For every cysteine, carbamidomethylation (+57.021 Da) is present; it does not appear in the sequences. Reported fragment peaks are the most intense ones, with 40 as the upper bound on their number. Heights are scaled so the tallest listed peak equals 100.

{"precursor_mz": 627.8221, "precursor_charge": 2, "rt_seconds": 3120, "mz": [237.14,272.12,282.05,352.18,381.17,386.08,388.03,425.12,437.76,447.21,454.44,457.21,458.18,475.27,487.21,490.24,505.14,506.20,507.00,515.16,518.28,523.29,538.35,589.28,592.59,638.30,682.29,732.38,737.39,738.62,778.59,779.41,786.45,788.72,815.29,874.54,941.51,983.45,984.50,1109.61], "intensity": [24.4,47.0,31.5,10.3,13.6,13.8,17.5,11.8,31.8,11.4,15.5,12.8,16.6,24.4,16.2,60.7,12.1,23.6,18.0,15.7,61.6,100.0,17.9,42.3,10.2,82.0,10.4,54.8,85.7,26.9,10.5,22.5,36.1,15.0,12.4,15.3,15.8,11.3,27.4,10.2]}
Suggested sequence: (-17.03)-QGLVHVDNHPR 99%
Modified residues: cyclisation to pyroglutamate on the N-terminus | Calculated monoisotopic mass: 1253.6265 Da | Precursor error: +2.5 ppm | Bonds covered: 6 of 10 | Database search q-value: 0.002 | Precursor neutral mass: 1253.630 Da | Stretches of unproven order: Q1-L3, N8-H9, P10-R11
Interpreted peaks: 272.12: y2; 282.05: b3; 381.17: b4; 437.76: y7^2; 487.21: y8^2; 506.20: y4-NH3; 518.28: b5; 523.29: y4; 638.30: y5; 732.38: b7; 737.39: y6; 874.54: y7; 983.45: b9

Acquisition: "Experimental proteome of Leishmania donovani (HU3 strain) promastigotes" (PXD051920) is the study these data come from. Sample source (organism): Leishmania donovani. Sample details: strain: HU3; material: promastigote cells; time: mid-logarithmic growth phase; medium: RPMI with 10% fetal bovine serum and hemin. The protein sample was treated with trypsin for digestion. Instrument for these spectra: LTQ Orbitrap Velos. Expect fragment mass errors of up to 0.5 m/z.